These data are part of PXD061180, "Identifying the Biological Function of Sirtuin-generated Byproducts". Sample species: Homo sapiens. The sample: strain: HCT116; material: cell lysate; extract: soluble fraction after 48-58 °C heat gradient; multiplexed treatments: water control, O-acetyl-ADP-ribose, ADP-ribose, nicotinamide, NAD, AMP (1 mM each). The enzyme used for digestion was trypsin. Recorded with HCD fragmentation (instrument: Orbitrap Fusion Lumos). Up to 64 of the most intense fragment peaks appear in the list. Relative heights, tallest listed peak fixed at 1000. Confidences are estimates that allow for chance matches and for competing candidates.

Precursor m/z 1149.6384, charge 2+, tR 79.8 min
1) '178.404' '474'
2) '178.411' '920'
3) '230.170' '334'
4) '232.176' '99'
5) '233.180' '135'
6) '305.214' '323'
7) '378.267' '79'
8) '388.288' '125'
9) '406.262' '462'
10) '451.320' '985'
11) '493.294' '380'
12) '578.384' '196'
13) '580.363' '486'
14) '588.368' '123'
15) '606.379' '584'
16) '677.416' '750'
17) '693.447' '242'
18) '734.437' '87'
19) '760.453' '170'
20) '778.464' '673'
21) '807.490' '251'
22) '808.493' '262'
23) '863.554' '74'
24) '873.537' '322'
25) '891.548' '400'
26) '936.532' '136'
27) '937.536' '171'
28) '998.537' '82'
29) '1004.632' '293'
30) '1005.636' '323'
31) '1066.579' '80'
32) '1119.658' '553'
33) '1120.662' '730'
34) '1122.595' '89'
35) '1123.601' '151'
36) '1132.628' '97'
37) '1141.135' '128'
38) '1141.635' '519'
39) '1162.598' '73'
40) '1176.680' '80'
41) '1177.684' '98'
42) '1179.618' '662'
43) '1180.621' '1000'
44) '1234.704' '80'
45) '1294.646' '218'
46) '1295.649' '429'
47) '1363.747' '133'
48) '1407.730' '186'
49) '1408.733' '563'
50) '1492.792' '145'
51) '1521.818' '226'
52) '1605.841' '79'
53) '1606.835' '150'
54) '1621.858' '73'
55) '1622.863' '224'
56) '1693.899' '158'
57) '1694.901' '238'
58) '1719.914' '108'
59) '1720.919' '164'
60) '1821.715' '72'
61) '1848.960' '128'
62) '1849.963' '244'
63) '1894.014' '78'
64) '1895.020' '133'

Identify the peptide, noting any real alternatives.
{"[+304.2071]-TSLATILDGGEENLEK[+304.2071]": "high, 99%"}

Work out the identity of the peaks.
305.214	intact tag
378.267	a1
406.262	b1
451.320	y1
493.294	b2
578.384	a3
580.363	y2
588.368	b3-H2O
606.379	b3
677.416	b4
693.447	y3
760.453	b5-H2O
778.464	b5
807.490	y4
808.493	y4 isotope
863.554	a6
873.537	b6-H2O
891.548	b6
936.532	y5
1004.632	b7
1005.636	b7 isotope
1119.658	b8
1120.662	b8 isotope
1122.595	y7
1141.135	prec-NH3++
1162.598	y8-NH3
1176.680	b9
1177.684	b9 isotope
1179.618	y8
1294.646	y9
1407.730	y10
1605.841	b13
1606.835	b13 isotope
1621.858	y12